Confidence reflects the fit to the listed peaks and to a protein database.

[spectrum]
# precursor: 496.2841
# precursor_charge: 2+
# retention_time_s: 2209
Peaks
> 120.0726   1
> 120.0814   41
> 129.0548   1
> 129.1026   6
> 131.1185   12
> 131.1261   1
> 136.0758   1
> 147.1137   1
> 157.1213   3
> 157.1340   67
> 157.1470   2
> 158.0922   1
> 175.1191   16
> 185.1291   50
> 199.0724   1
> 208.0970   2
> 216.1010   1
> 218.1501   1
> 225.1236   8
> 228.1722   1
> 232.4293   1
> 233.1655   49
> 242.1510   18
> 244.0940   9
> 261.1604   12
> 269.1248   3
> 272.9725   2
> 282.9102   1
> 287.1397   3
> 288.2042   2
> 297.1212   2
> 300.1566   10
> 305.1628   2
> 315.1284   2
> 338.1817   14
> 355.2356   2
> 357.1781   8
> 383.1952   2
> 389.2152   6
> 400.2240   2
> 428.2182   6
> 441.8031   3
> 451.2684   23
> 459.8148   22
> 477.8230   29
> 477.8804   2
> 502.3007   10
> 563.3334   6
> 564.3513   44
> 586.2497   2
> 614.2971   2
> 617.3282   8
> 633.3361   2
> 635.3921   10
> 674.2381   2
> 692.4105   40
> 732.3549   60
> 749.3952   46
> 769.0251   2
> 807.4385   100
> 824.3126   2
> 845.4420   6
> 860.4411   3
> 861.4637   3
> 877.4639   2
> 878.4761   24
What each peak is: {"y1 +R": 175.1191, "y2 +Y": 338.1817, "y3 +I": 451.2684, "y4 +L": 564.3513, "y5 +A": 635.3921, "y6 +G": 692.4105, "y7 +D": 807.4385, "y8 +A": 878.4761, "b2 +LA": 185.1291, "b3 +D": 300.1566, "b4 +G": 357.1781, "b5 +A": 428.2182, "y1-NH3": 158.0922, "a2": 157.1340, "int(GAL)": 242.1510, "int(ADG)": 244.0940, "int(ADGA)": 315.1284, "int(GALI)": 355.2356, "imm Y": 136.0758}
Plausible peptides:
1. LADGALIYR (0.99)
Elemental formula: C45H74N12O13 | Theoretical neutral mass: 990.5498 Da | Error: +3.8 ppm | Share of listed intensity explained: 54% | Species: Homo sapiens | Observed mass: 990.554 Da

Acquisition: Organism: Homo sapiens. The method of fragmentation was HCD.